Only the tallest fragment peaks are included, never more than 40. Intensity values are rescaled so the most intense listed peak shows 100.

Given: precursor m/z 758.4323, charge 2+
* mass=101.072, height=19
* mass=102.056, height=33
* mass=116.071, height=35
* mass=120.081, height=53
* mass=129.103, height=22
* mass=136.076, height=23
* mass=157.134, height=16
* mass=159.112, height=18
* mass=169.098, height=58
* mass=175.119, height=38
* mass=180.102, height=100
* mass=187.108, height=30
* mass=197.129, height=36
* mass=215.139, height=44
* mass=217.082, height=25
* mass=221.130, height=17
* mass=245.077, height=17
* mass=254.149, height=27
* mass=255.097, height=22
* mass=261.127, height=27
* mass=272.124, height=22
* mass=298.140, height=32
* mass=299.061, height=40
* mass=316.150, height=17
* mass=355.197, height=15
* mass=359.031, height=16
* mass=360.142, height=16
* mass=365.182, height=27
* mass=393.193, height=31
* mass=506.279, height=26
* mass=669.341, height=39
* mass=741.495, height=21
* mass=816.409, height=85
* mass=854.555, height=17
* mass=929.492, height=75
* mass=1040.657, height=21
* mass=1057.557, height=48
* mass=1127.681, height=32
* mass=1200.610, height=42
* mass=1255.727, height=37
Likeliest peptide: LM[+15.9949]QSGEIINLILR
Estimated probability: 0.50
Other possibilities: LM[+15.9949]QSGEIINLIIR, probability 0.40
The I/L forms fit the peaks equally well.
Precursor neutral mass: 1514.850 Da
Peak annotations for the first candidate:
* mass=101.072, height=19 "Imm-Q"
* mass=102.056, height=33 "Imm-E"
* mass=116.071, height=35 "?"
* mass=120.081, height=53 "?"
* mass=129.103, height=22 "?"
* mass=136.076, height=23 "?"
* mass=157.134, height=16 "?"
* mass=159.112, height=18 "?"
* mass=169.098, height=58 "?"
* mass=175.119, height=38 "y1"
* mass=180.102, height=100 "?"
* mass=187.108, height=30 "?"
* mass=197.129, height=36 "b2-CH4SO"
* mass=215.139, height=44 "?"
* mass=217.082, height=25 "?"
* mass=221.130, height=17 "?"
* mass=245.077, height=17 "?"
* mass=254.149, height=27 "?"
* mass=255.097, height=22 "?"
* mass=261.127, height=27 "b2"
* mass=272.124, height=22 "?"
* mass=298.140, height=32 "?"
* mass=299.061, height=40 "?"
* mass=316.150, height=17 "?"
* mass=355.197, height=15 "?"
* mass=359.031, height=16 "?"
* mass=360.142, height=16 "?"
* mass=365.182, height=27 "?"
* mass=393.193, height=31 "?"
* mass=506.279, height=26 "?"
* mass=669.341, height=39 "?"
* mass=741.495, height=21 "y6"
* mass=816.409, height=85 "?"
* mass=854.555, height=17 "?"
* mass=929.492, height=75 "?"
* mass=1040.657, height=21 "y9"
* mass=1057.557, height=48 "?"
* mass=1127.681, height=32 "y10"
* mass=1200.610, height=42 "?"
* mass=1255.727, height=37 "y11"

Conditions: The sample derives from Bacillus subtilis subsp. subtilis str. 168. Conditions of this sample: strain: 168. Protease: trypsin. Data acquired on Q Exactive.